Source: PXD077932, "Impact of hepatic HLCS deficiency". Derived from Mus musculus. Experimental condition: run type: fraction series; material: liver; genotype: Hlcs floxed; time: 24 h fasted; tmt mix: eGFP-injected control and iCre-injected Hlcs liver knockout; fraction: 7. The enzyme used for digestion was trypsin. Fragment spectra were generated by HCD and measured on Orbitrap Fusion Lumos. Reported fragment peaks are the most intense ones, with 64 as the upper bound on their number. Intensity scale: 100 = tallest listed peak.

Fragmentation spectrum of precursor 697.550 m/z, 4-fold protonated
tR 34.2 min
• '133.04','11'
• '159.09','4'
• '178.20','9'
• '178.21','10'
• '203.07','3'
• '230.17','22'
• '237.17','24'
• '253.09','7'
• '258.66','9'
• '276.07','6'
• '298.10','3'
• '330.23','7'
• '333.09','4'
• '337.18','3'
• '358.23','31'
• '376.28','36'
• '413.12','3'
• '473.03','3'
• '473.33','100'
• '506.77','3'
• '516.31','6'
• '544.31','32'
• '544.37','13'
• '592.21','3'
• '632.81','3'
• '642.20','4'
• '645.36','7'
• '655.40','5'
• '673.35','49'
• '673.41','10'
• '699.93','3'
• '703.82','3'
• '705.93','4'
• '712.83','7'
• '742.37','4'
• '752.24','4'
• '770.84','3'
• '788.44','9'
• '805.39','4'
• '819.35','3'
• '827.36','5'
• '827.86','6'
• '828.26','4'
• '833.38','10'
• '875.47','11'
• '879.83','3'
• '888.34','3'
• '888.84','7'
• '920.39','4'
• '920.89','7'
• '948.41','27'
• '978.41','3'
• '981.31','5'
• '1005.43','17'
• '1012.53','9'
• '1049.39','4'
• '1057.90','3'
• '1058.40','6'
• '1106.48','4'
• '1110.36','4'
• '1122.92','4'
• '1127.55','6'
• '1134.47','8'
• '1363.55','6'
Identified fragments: 376.28 = y1 +K[+229.1629], 473.33 = y2 +P, 237.17 = y2++, 544.37 = y3 +A, 673.41 = y4 +E, 788.44 = y5 +D, 875.47 = y6 +S, 1012.53 = y7 +H, 506.77 = y7++, 1127.55 = y8 +D, 632.81 = y9++ +H, 712.83 = y10++ +C[+57.0215], 827.36 = y12++ +ND, 920.39 = y14++ +GE, 358.23 = b1 +[+229.1629]-Q, 544.31 = b2 +W, 673.35 = b3 +E, 833.38 = b4 +C[+57.0215], 948.41 = b5 +D, 1005.43 = b6 +G, 1134.47 = b7 +E, 1363.55 = b9 +ND, 888.34 = b12++ +C[+57.0215]HD, 1057.90 = b15++ +HSD, 655.40 = y4-H2O, 703.82 = y10-H2O++, 330.23 = a1, 516.31 = a2, 645.36 = a3, 805.39 = a4, 1106.48 = a7, 203.07 = internal SD, 253.09 = internal HD, 276.07 = internal C[+57.0215]D, 298.10 = internal C[+57.0215]H, 333.09 = internal C[+57.0215]DG, 413.12 = internal DC[+57.0215]H, 133.04 = imm(C(cam)), 159.09 = imm(W), 230.17 = tag ion, 827.86 = y12++ isotope, 920.89 = y14++ isotope, 1058.40 = b15++ isotope
Proposed sequence: [+229.1629]-QWEC[+57.0215]DGENDC[+57.0215]HDHSDEAPK[+229.1629] (very high, 99%)
Chemical formula: C108[13C]8H169N31[15N]2O43S2
Monoisotopic mass: 2786.1703 Da
Intensity explained: 85%
From protein: Prolow-density lipoprotein receptor-related protein 1 (Lrp1, Q91ZX7)
Taxon: Mus musculus
Neutral mass: 2786.171 Da
Residues whose order the peaks leave open: N8-D9